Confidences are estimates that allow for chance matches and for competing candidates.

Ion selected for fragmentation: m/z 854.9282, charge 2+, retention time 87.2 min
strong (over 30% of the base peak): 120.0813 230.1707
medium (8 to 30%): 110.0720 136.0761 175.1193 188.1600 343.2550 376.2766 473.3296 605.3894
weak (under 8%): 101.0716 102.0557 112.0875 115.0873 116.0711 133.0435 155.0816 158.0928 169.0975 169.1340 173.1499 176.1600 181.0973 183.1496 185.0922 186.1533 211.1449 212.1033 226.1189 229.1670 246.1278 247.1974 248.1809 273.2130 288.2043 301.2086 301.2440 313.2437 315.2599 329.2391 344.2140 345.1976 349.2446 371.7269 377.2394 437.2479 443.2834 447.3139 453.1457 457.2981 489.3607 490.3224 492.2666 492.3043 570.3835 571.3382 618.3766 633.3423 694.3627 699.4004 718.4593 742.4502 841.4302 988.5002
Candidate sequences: {"[TMT6plex]-FDTTFFLC[Carbamidomethyl]C[Carbamidomethyl]LR": 0.99}
Mods: a TMT 6/10/11-plex tag on the N-terminus, carbamidomethylation on C8 and carbamidomethylation on C9
Precursor error: +6.0 ppm
Bond coverage: 7 of 10
Taxon: Mus musculus
Measured neutral mass: 1707.842 Da
Peak identities:
immonium R-NH3 112.0875
immonium F 120.0813
immonium C(cam) 133.0435
y1-NH3 158.0928
y1 175.1193
tag ion 230.1707
y2 288.2043
a1 349.2446
b1 377.2394
b2 492.2666
b4 694.3627
b5 841.4302
b6 988.5002

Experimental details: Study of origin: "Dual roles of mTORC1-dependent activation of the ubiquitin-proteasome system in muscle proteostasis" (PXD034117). organism=Mus musculus. Experimental condition: material: skeletal muscle. The digest was prepared with trypsin. The measurements were made on Q Exactive HF.